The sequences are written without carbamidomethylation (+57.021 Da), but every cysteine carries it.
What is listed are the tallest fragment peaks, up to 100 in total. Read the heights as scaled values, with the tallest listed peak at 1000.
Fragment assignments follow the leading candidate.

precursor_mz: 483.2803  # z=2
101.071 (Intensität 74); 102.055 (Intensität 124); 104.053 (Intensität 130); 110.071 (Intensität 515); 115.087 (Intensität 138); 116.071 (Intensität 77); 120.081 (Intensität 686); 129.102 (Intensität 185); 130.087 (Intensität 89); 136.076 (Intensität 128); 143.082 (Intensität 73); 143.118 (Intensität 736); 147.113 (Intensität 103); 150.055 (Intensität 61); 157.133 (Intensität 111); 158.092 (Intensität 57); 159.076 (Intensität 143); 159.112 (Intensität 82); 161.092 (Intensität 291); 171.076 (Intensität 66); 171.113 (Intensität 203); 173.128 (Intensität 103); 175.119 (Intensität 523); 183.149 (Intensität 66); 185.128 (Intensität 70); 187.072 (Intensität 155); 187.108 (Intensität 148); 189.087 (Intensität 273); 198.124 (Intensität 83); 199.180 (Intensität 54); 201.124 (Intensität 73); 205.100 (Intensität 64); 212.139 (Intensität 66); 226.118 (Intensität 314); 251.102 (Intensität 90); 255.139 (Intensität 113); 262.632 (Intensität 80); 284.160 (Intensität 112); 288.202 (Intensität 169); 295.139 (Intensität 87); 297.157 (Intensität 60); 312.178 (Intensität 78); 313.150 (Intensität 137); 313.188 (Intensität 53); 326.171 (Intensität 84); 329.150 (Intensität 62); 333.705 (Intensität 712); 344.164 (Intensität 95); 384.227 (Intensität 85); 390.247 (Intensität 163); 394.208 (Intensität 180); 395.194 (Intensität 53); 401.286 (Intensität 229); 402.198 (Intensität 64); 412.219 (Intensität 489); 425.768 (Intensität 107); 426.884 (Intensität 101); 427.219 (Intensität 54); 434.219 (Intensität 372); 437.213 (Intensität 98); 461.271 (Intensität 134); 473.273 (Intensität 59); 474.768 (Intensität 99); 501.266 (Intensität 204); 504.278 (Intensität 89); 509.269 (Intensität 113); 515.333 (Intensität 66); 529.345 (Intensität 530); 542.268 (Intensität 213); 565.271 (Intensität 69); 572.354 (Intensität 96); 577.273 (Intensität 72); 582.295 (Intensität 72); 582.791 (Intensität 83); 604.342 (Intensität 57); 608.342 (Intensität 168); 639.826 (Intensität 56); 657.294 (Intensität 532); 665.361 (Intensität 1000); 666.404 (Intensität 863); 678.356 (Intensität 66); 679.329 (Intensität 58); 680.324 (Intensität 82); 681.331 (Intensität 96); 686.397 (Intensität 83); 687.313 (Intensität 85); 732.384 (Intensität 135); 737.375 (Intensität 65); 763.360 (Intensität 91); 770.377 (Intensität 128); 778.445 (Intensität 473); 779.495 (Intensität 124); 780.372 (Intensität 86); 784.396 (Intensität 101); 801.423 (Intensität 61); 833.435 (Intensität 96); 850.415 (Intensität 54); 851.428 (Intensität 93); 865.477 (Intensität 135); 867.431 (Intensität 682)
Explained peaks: {"immonium Q": 101.071, "immonium H": 110.071, "y1-NH3": 158.092, "a2": 159.076, "y1": 175.119, "b2": 187.072, "y2": 288.202, "y5(2+)": 333.705, "y6(2+)": 390.247, "y3": 401.286, "y7(2+)": 425.768, "b4": 437.213, "parent-NH3(2+)": 474.768, "y4": 529.345, "b5": 565.271, "y5": 666.404, "b6": 678.356, "y6": 779.495}
Interpretation: DAIHQILR 0.80; or ADLHQLLR 0.15

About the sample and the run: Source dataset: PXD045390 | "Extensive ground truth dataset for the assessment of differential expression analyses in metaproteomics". enzyme=trypsin. Acquired on Orbitrap Exploris 480 with HCD.